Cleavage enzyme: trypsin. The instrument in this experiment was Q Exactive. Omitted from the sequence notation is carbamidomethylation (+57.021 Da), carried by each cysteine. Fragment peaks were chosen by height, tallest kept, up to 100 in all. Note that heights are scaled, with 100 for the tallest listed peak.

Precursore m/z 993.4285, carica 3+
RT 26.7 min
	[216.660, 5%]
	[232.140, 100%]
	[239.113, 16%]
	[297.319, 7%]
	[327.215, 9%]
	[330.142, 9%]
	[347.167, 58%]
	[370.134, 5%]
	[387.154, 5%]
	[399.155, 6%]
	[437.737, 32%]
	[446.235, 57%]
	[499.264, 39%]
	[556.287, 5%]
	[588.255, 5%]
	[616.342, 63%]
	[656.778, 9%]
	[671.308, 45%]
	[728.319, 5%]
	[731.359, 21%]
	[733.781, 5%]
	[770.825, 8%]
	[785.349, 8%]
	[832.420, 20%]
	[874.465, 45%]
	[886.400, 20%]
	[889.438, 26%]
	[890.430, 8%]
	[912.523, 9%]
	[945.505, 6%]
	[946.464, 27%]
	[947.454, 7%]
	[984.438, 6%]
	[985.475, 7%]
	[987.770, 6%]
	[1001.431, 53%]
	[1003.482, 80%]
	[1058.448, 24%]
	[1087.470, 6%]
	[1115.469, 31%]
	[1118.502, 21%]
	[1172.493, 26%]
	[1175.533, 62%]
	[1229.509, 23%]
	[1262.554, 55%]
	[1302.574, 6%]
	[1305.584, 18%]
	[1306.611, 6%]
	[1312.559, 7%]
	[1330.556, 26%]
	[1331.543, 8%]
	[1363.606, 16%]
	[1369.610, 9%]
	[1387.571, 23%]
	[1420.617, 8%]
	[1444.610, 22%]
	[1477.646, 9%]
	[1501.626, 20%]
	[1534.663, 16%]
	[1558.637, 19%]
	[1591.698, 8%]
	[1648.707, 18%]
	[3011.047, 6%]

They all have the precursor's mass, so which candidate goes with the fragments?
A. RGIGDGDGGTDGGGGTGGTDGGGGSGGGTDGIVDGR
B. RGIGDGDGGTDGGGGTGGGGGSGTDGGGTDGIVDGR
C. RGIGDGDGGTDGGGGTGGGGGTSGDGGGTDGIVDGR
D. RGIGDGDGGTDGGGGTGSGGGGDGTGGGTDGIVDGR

C, which is RGIGDGDGGTDGGGGTGGGGGTSGDGGGTDGIVDGR. Matching b and y ions: 27 for A, 33 for B, 35 for C and 25 for D.

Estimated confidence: 99%
Peaks accounted for: 232.140 y2 | 327.215 b3 | 330.142 y3-NH3 | 347.167 y3 | 446.235 y4 | 499.264 b5 | 556.287 b6 | 616.342 y6 | 656.778 b16-H2O++ | 671.308 b7 | 728.319 b8 | 731.359 y7 | 770.825 b20-H2O++ | 785.349 b9 | 832.420 y8 | 886.400 b10 | 889.438 y9 | 946.464 y10 | 985.475 y11-H2O | 987.770 prec-NH3+++ | 1001.431 b11 | 1003.482 y11 | 1058.448 b12 | 1087.470 a13 | 1115.469 b13 | 1118.502 y12 | 1172.493 b14 | 1175.533 y13 | 1229.509 b15 | 1262.554 y14 | 1312.559 b16-H2O | 1330.556 b16 | 1363.606 y15 | 1387.571 b17 | 1420.617 y16 | 1444.610 b18 | 1477.646 y17 | 1501.626 b19 | 1534.663 y18 | 1558.637 b20 | 1591.698 y19 | 1648.707 y20